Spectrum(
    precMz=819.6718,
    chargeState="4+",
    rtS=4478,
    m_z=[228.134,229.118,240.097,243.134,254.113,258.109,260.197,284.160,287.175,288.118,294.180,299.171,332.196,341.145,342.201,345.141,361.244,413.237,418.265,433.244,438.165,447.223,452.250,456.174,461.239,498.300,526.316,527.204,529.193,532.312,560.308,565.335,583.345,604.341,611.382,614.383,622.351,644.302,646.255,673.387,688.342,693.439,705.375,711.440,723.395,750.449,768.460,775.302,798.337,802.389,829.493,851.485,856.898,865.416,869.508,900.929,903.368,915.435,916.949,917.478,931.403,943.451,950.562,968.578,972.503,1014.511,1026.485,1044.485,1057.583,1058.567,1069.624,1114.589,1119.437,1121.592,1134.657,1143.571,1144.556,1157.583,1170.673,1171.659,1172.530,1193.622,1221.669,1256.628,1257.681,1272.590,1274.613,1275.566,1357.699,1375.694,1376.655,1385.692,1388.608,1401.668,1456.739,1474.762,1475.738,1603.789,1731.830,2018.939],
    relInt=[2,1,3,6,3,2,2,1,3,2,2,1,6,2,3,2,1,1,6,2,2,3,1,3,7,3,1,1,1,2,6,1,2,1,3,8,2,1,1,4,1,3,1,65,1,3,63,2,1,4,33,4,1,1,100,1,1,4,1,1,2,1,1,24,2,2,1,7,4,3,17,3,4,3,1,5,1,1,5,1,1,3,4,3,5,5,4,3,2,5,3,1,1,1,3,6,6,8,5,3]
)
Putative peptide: FAIEVLRPMGC[+57.0215]TVEQTDASTTVTGPPVGTLK, 0.99
Precursor error: +0.1 ppm
Matched intensity: 75%
Bonds covered: 20 of 30
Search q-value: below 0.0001
Protein match: Pentafunctional AROM polypeptide (SMACR_02366, A0A8S8ZL03)
Residues: 674-704
Stretches of unproven order: F1-I3, P8-M9, G10-T12, Q15-T16, D17-S19, P26-V27, L30-K31
Annotated peaks:
229.118	EV internal
240.097	EQ-H2O internal
243.134	IE internal
258.109	EQ internal
260.197	y2
288.118	TDA internal
294.180	PPV internal
332.196	b3
342.201	IEV internal
345.141	QTD internal
361.244	y3
413.237	AIEV internal
418.265	y4
433.244	a4
452.250	PPVGT internal
461.239	b4
498.300	EVLR internal
526.316	y11-H2O++
532.312	a5
560.308	b5
565.335	PPVGTL internal
614.383	y6
673.387	b6
688.342	b12++
711.440	y7
750.449	y8-H2O
768.460	y8
829.493	b7
869.508	y9
916.949	b16++
950.562	y10-H2O
968.578	y10
1044.485	b19-H2O++
1057.583	b9
1069.624	y11
1170.673	y12
1256.628	b11-H2O
1375.694	b12
1456.739	b13-H2O
1474.762	b13
1603.789	b14

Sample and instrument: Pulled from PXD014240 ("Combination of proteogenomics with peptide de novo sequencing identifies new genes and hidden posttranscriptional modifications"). The sample was sourced from Sordaria macrospora. The sample: strain: R19027 (wild type); genotype: wild type; genome: PRJNA391581; material: mycelium; time: 7 days; medium: BMM liquid medium; method: trypsin digestion, pH 8. The proteins had been digested by trypsin.